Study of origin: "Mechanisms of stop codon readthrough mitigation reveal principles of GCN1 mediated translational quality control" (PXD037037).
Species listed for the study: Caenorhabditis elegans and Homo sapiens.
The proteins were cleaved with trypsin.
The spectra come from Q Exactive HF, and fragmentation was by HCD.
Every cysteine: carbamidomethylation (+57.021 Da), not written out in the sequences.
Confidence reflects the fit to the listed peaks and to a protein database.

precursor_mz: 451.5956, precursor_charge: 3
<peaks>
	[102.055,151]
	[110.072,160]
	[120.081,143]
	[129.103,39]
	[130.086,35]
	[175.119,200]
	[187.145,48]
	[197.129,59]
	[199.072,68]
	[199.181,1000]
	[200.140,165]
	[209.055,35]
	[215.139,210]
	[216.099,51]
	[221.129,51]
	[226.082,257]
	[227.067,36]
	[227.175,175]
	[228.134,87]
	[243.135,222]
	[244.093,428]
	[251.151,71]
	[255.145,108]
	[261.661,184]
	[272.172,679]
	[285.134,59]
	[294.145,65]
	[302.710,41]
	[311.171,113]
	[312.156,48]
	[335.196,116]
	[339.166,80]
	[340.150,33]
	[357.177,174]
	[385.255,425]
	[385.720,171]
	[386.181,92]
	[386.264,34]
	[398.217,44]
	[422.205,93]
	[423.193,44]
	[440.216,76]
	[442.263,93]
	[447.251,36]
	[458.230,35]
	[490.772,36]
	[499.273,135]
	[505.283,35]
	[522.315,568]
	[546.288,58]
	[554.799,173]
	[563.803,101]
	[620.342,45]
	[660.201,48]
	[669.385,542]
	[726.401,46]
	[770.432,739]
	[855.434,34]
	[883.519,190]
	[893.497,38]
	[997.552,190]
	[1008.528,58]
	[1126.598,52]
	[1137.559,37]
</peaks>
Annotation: y1 (175.119); y2 (272.172); y3 (385.255); y4 (522.315); y4^2 (261.661); y5 (669.385); y5^2 (335.196); y6 (770.432); y6^2 (385.720); y7 (883.519); y7^2 (442.263); y8 (997.552); y9 (1126.598); y9^2 (563.803); y10^2 (620.342); b2 (227.175); y2-17 (255.145); y4-17 (505.283); y8-17^2 (490.772); y9-18^2 (554.799); a2 (199.181); internal LT-28 (187.145); internal LT-18 (197.129); internal NL-28 (200.140); internal LT (215.139); internal EN-28 (216.099); internal EN-18 (226.082); internal NL (228.134); internal IE (243.135); internal EN (244.093); internal HL (251.151); internal FH (285.134); internal IEN-18 (339.166); internal IEN (357.177); internal TFH (386.181); internal FHL (398.217); immonium E (102.055); immonium H (110.072); immonium F (120.081)
Sequence: IIENLTFHLPR, secure
Modifications: none
Monoisotopic mass: 1351.7612 Da
Intensity explained: 86%
Bonds covered: 10 of 10
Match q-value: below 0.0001
Protein: ABC transporter domain-containing protein (pmp-5, H2L034)
Residues: 396-406